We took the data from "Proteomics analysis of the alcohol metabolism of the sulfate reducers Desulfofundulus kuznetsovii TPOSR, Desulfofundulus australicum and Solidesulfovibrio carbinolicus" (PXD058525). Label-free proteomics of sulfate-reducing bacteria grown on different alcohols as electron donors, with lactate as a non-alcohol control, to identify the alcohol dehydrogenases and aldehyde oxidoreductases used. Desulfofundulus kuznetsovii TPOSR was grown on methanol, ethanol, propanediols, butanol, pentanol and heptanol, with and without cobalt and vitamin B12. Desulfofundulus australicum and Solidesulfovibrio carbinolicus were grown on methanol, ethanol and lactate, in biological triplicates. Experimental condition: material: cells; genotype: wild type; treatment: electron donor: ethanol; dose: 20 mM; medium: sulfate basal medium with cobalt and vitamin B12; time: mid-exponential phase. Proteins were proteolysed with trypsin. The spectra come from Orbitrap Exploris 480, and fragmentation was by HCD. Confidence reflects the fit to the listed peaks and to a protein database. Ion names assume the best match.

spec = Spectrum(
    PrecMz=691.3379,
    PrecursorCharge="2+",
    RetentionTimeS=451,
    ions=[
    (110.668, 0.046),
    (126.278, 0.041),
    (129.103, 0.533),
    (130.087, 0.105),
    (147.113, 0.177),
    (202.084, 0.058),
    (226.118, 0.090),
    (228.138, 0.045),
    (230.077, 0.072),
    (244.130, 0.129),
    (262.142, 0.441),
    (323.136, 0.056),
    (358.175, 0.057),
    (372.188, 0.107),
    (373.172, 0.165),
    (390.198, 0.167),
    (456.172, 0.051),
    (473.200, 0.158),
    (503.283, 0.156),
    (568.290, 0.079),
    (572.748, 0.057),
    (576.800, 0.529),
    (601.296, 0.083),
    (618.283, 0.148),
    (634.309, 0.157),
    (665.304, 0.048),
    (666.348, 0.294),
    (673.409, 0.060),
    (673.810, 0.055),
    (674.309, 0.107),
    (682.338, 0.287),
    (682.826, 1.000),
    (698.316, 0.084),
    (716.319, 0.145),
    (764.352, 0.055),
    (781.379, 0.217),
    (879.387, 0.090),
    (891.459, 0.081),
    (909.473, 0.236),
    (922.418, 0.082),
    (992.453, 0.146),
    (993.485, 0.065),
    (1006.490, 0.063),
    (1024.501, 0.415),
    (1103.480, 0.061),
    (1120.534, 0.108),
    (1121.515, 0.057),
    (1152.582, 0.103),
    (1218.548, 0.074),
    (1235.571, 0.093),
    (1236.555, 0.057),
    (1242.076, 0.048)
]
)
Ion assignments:
  682.826 parent-NH3²⁺
  129.103 y1-H2O
  576.800 y9²⁺
  262.142 y2
  1024.501 y8
  666.348 y5
  682.338 parent-H2O²⁺
  909.473 y7
  781.379 y6
  147.113 y1
  390.198 y3
  373.172 y3-NH3
  473.200 b4
  634.309 y10²⁺
  503.283 y4
  618.283 b10²⁺
  992.453 b8
  716.319 b6
  244.130 y2-H2O
  1120.534 b9
  372.188 y3-H2O
  130.087 y1-NH3
  1152.582 y9
  1235.571 b10
  879.387 b7
  698.316 b6-H2O
  601.296 b5
  891.459 y7-H2O
  568.290 y9-NH3²⁺
  1218.548 b10-NH3
  230.077 b2
  1006.490 y8-H2O
  202.084 a2
  358.175 b3
  764.352 y6-NH3
  456.172 b4-NH3
Matches:
1) NDKDKDYLQDK - near certain, 99%
Chemical formula: C58H92N16O23
Order taken from the database: none